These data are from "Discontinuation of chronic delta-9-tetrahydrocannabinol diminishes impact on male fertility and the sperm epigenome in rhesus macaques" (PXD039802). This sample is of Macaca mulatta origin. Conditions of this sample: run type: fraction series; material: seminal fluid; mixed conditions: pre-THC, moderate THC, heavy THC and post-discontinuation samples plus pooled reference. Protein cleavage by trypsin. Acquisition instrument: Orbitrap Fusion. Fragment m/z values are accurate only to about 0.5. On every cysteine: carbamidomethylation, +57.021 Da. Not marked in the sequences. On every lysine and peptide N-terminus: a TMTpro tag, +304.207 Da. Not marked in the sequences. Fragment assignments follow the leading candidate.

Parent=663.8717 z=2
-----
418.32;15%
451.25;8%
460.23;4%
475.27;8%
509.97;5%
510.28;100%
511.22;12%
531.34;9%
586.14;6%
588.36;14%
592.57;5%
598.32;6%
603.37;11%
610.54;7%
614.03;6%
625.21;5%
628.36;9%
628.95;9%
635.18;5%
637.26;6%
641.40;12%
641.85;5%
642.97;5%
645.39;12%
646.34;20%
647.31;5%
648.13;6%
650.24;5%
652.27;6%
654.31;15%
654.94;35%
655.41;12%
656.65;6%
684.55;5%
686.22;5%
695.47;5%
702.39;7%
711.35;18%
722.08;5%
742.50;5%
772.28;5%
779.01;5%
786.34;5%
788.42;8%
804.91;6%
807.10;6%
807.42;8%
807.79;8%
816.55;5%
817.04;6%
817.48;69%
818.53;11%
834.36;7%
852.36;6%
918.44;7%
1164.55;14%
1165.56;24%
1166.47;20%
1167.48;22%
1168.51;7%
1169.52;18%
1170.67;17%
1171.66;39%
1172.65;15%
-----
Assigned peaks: {"b2+": 475.27, "y4+": 510.28, "y4+ 13C": 511.22, "b3+": 603.37, "y5+": 625.21, "precursor-H2O++": 654.94, "b4-H2O+": 684.55, "b4+": 702.39, "b5+": 817.48, "b5+ 13C": 818.53, "y7-H2O+": 834.36, "y7+": 852.36, "b6+": 918.44}
Match: GLQVDTFSR
Chance of being right: 95%
Formula: C52[13C]7H96N14[15N]2O18
Mass error: +1.8 ppm
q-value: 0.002